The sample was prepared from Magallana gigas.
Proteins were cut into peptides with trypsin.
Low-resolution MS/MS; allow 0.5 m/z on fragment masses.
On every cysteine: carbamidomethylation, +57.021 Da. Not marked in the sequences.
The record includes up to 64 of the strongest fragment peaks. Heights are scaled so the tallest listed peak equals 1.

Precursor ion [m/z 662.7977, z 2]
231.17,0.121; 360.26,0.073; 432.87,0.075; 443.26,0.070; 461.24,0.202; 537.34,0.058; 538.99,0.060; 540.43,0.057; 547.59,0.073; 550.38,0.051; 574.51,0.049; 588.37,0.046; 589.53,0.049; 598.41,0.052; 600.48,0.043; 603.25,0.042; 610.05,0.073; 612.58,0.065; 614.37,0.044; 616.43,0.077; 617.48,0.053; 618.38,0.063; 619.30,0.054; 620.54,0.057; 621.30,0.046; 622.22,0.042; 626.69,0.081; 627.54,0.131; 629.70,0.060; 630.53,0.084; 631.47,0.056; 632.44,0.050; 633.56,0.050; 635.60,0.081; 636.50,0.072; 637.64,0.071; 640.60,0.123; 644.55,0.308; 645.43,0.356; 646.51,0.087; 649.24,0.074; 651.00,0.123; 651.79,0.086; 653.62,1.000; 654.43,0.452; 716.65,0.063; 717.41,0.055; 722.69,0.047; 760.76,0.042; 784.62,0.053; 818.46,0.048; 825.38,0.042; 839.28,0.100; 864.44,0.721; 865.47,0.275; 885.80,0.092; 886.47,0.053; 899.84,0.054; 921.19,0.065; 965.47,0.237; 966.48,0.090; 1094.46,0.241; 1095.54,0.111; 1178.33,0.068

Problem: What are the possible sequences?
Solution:
1. TEETPTEDFQK, 0.99

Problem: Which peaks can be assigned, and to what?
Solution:
231.17 b2
360.26 b3
432.87 y7++
443.26 b4-H2O
461.24 b4
537.34 y4
649.24 y5-NH3
653.62 prec-H2O++
864.44 y7
865.47 y7 isotope
965.47 y8
966.48 y8 isotope
1094.46 y9
1095.54 y9 isotope

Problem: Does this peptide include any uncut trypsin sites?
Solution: Missed sites: 0.

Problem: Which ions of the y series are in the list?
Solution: y4, y7, y8 and y9.

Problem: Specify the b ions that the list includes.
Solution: b2, b3 and b4.

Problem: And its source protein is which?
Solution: Heterogeneous nuclear ribonucleoprotein Q (CGI_10028368, K1R7I9), residues 17 to 27 (shared; other genes: 3).